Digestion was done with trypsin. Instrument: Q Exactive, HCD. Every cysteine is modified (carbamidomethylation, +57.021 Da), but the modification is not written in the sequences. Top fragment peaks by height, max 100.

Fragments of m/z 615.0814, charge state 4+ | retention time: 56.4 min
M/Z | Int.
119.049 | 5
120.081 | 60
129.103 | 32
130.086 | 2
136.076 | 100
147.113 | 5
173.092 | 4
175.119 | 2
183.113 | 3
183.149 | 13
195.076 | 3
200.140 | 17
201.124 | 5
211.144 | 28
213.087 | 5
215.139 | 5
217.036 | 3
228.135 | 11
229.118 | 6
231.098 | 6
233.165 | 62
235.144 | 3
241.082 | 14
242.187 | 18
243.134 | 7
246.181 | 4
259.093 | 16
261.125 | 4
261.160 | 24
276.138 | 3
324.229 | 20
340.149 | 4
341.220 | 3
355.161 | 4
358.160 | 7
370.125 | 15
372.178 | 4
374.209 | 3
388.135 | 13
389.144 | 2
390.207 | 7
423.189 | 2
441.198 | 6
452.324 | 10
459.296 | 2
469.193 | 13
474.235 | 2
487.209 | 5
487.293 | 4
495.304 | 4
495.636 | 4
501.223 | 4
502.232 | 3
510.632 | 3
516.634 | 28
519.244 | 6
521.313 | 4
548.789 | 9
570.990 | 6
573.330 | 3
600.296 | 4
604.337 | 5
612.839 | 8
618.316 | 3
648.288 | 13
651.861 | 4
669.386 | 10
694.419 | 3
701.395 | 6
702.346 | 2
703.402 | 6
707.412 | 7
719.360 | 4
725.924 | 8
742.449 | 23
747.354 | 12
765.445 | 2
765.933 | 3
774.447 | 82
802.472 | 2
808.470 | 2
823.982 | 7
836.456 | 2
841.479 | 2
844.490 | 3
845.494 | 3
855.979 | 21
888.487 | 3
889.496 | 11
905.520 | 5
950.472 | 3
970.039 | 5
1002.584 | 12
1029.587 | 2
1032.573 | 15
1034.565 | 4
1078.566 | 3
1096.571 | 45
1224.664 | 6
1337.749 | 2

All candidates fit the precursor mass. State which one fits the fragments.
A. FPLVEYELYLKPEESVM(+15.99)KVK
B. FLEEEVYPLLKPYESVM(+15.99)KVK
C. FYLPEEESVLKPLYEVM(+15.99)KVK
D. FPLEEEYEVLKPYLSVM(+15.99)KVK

The answer is FLEEEVYPLLKPYESVM(+15.99)KVK, option B. Compare the matched b and y ions: 6 for A, 23 for B, 4 for C and 5 for D.

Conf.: 0.99
Fragment assignments:
120.081  Imm-F
129.103  y1-H2O
130.086  y1-NH3
136.076  Imm-Y
147.113  y1
183.149  int(PL-CO)
201.124  int(EV-CO)
211.144  int(PL)
215.139  int(LE-CO)
229.118  int(EV)
231.098  int(EE-CO)
233.165  a2
241.082  int(EE-H2O)
242.187  int(LK)
243.134  int(LE)
246.181  y2
259.093  int(EE)
261.125  int(YP)
261.160  b2
276.138  int(M(+15.99)K)
324.229  int(PLL)
340.149  int(EEV-H2O)
358.160  int(EEV)
370.125  int(EEE-H2O)
372.178  int(LEE)
374.209  int(YPL)
388.135  int(EEE)
390.207  b3
452.324  int(PLLK)
487.293  int(YPLL)
501.223  int(LEEE)
516.634  y13+++
519.244  b4
521.313  y4
548.789  y9++
570.990  y14+++
612.839  y10++
648.288  b5
707.412  y6
719.360  a6
725.924  y12++
742.449  y13-CH4SO++
747.354  b6
765.445  y13-H2O++
765.933  y13-NH3++
774.447  y13++
823.982  y14-CH4SO++
836.456  y7
855.979  y14++
905.520  y15++
970.039  y16++
1032.573  y9-CH4SO
1034.565  y17++
1078.566  y9-H2O
1096.571  y9
1224.664  y10
1337.749  y11